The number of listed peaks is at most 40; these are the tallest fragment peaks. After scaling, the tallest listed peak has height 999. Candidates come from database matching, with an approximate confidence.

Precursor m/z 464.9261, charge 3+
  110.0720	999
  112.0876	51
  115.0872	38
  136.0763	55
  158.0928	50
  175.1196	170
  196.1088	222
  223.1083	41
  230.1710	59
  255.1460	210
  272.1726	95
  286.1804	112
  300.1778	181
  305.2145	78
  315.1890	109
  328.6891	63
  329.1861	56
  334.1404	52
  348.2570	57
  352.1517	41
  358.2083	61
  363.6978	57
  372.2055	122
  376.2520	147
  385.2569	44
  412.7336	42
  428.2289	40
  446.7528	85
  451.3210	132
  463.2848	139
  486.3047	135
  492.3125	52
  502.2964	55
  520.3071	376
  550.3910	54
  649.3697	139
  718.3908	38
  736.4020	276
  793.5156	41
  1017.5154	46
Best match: (tmtpro)-ASGHSYTLPR
Chance of being right: 99%
Competing matches: -
Calculated mass: 1391.7482 Da
Share of listed intensity explained: 72%
Backbone bonds with an ion: 9 of 9
Protein: UPF3 regulator of nonsense transcripts homolog B (yeast) (Upf3b, Q3ULL6)
Organism: Mus musculus
Precursor neutral mass: 1391.756 Da
Order not fixed by the main ion series: none
Matched peaks: 175.12 [y1]; 272.17 [y2]; 385.26 [y3]; 486.30 [y4]; 649.37 [y5]; 736.40 [y6]; 1017.52 [y9]; 376.25 [b1]; 463.28 [b2]; 520.31 [b3]; 329.19 [b4^2]; 158.09 [y1-17]; 255.15 [y2-17]; 718.39 [y6-18]; 428.23 [y7-18^2]; 502.30 [b3-18]; 363.70 [b5-18^2]; 348.26 [a1]; 492.31 [a3]; 334.14 [SYT-18 internal]; 352.15 [SYT internal]; 110.07 [imm. H]; 112.09 [imm. R-17]; 136.08 [imm. Y]; 305.21 [whole tag]

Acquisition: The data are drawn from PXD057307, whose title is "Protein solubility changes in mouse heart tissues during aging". The sample was obtained from Mus musculus. Tissue fractions run on short SDS gels, in-gel trypsin digestion, 18-plex TMT labeling, pooled, basic pH reverse phase fractionation, nano C18 90 min gradient, Q Exactive HF data-dependent acquisition with HCD. Sample details: material: heart tissue; fraction: 31. Proteolytic enzyme: trypsin. Note that the data were acquired on Q Exactive HF with HCD fragmentation.